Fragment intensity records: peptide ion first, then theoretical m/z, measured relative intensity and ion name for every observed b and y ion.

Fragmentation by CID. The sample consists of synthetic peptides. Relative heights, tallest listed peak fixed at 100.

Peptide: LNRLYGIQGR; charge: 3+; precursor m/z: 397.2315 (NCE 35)
175.1190 1 y1
180.6031 5 y3 2+
192.6213 1 b3 2+
228.1343 3 b2
232.1404 20 y2
237.1452 8 y4 2+
249.1634 5 b4 2+
265.6559 9 y5 2+
330.6950 18 b5 2+
347.1876 7 y6 2+
359.2057 8 b6 2+
360.1990 100 y3
384.2354 6 b3
403.7296 1 y7 2+
415.7478 21 b7 2+
473.2831 11 y4
479.7771 13 b8 2+
481.7802 28 y8 2+
497.3195 8 b4
508.2878 1 b9 2+
530.3045 57 y5
538.8016 34 y9 2+
660.3828 12 b5
693.3679 6 y6
717.4042 21 b6
806.4519 1 y7
830.4883 5 b7

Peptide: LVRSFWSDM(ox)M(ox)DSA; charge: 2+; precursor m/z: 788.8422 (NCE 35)
213.1598 1 b2
292.1139 1 y3
369.2609 24 b3
395.2239 1 b6 2+
439.1493 7 y4
456.2929 9 b4
496.2534 1 b8 2+
569.7711 4 b9 2+
586.1848 28 y5
603.3613 65 b5
643.2888 9 b10 2+
682.7659 15 y11 2+
700.8023 68 b11 2+
701.2117 37 y6
732.3001 5 y12 2+
744.3183 100 b12 2+
788.2437 1 y7
789.4406 1 b6
876.4727 42 b7
974.3230 47 y8
991.4996 39 b8
1121.3915 5 y9
1138.5350 20 b9
1208.4235 22 y10
1285.5704 8 b10
1364.5245 8 y11
1400.5973 4 b11
1487.6294 1 b12

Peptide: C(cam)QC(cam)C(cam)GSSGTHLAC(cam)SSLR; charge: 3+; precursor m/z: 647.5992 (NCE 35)
288.2030 1 y2
289.0965 9 b2
347.1711 1 y6 2+
375.2350 1 y3
403.7131 1 y7 2+
449.1272 6 b3
462.2671 3 y4
472.2426 7 y8 2+
522.7664 3 y9 2+
551.2771 11 y10 2+
568.1893 14 b10 2+
594.7932 11 y11 2+
609.1578 7 b4
622.2977 11 y5
624.7314 11 b11 2+
638.3091 31 y12 2+
660.2499 1 b12 2+
666.1793 2 b5
666.8199 26 y13 2+
693.3348 19 y6
740.2653 1 b13 2+
746.8352 36 y14 2+
753.2113 1 b6
806.4189 12 y7
826.8505 100 y15 2+
827.2972 100 b15 2+
840.2433 2 b7
890.8798 1 y16 2+
897.2648 1 b8
943.4778 3 y8
998.3124 1 b9
1044.5255 1 y9
1101.5470 1 y10
1135.3713 1 b10
1188.5790 1 y11
1275.6110 1 y12
1319.4926 1 b12
1332.6324 1 y13

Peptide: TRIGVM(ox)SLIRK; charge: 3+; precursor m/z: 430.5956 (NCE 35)
147.1128 6 y1
152.1106 1 y2 2+
186.1237 1 b3 2+
208.6526 5 y3 2+
258.1561 7 b2
264.1686 3 b5 2+
265.1947 4 y4 2+
303.2139 9 y2
308.7107 16 y5 2+
337.6863 15 b6 2+
371.2401 7 b3
381.2024 14 b7 2+
382.2284 40 y6 2+
416.2980 84 y3
428.2616 1 b4
437.7444 1 b8 2+
460.2733 3 y8 2+
494.2864 2 b9 2+
516.8154 12 y9 2+
527.3300 68 b5
529.3820 23 y4
572.3370 28 b10 2+
594.8659 2 y10 2+
616.4141 100 y5
674.3654 7 b6
761.3975 11 b7
763.4495 5 y6
862.5179 1 y7
874.4815 2 b8
987.5656 1 b9

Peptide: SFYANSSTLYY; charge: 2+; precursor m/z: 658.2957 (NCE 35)
182.0812 1 y1
235.1077 6 b2
345.1445 59 y2
398.1711 26 b3
458.2286 14 y3
469.2082 15 b4
559.2762 49 y4
583.2511 37 b5
646.3083 34 y5
670.2831 13 b6
733.3403 46 y6
757.3151 7 b7
847.3832 22 y7
858.3629 10 b8
918.4203 14 y8
971.4469 46 b9
1081.4836 4 y9
1134.5103 100 b10

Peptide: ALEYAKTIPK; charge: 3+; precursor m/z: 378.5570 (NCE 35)
122.5864 1 y2 2+
147.1128 1 y1
179.1284 1 y3 2+
185.1284 12 b2
229.6523 1 y4 2+
244.1656 2 y2
293.6998 1 y5 2+
314.1711 1 b3
329.2183 1 y6 2+
338.6869 1 b6 2+
357.2496 1 y3
410.7500 8 y7 2+
445.7527 1 b8 2+
458.2973 2 y4
475.2713 100 y8 2+
477.2344 1 b4
531.8134 16 y9 2+
548.2715 1 b5
586.3923 1 y5
657.4294 1 y6
676.3665 1 b6
777.4141 1 b7
820.4927 1 y7
890.4982 1 b8

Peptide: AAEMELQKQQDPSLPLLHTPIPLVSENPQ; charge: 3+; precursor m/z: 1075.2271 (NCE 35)
358.1721 14 y3
403.1646 1 b4
487.2147 2 y4
515.2553 2 b9 2+
532.2072 2 b5
574.2467 20 y5
579.2846 5 b10 2+
645.2913 7 b6
666.3513 3 y12 2+
673.3151 17 y6
685.3245 9 b12 2+
773.3498 13 b7
779.4354 3 y14 2+
785.3825 16 b14 2+
786.3992 7 y7
827.9618 28 y15 2+
883.4520 100 y8
884.5038 53 y16 2+
890.4509 8 b16 2+
901.4448 10 b8
928.0198 10 y17 2+
946.9930 19 b17 2+
996.5360 14 y9
1015.5224 16 b18 2+
1029.5034 32 b9
1034.0597 24 y19 2+
1066.0463 38 b19 2+
1098.0890 4 y20 2+
1114.5726 5 b20 2+
1157.5619 21 b10
1194.6365 7 y11
1219.6410 14 b22 2+
1226.1658 18 y22 2+
1272.5889 57 b11
1276.1831 30 b23 2+
1290.1951 10 y23 2+
1331.6954 13 y12
1346.7371 7 y24 2+
1369.2333 16 b25 2+
1411.2583 4 y25 2+
1444.7794 6 y13
1476.7786 7 y26 2+
1539.3025 3 b28 2+
1541.2999 5 y27 2+
1557.8635 5 y14
1569.7577 28 b14
1576.8185 5 y28 2+
1654.9163 14 y15
1666.8105 1 b15
1779.8945 2 b16
1952.0851 1 y18

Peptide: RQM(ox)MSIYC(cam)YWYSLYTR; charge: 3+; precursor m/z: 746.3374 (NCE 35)
216.6048 1 b3 2+
276.1666 4 y2
282.1251 1 b4 2+
285.1670 1 b2
320.1767 1 y5 2+
325.6411 1 b5 2+
382.1831 1 b6 2+
401.7083 2 y6 2+
432.2024 1 b3
439.2299 18 y3
463.7148 1 b7 2+
494.7480 4 y7 2+
543.7301 3 b8 2+
552.3140 9 y4
563.2429 2 b4
576.2797 4 y8 2+
625.2618 10 b9 2+
639.3461 26 y5
650.2749 12 b5
656.2950 16 y9 2+
718.3014 100 b10 2+
737.8267 18 y10 2+
763.3589 6 b6
794.3687 1 y11 2+
799.8331 27 b11 2+
802.4094 29 y6
837.8847 1 y12 2+
843.3491 12 b12 2+
899.8911 18 b13 2+
903.4049 1 y13 2+
926.4222 4 b7
976.9226 1 y14 2+
981.4228 18 b14 2+
988.4887 17 y7
1031.9467 6 b15 2+
1040.9519 1 y15 2+
1086.4529 4 b8
1151.5520 6 y8
1249.5162 7 b9
1311.5826 1 y9
1435.5956 1 b10
1474.6460 1 y10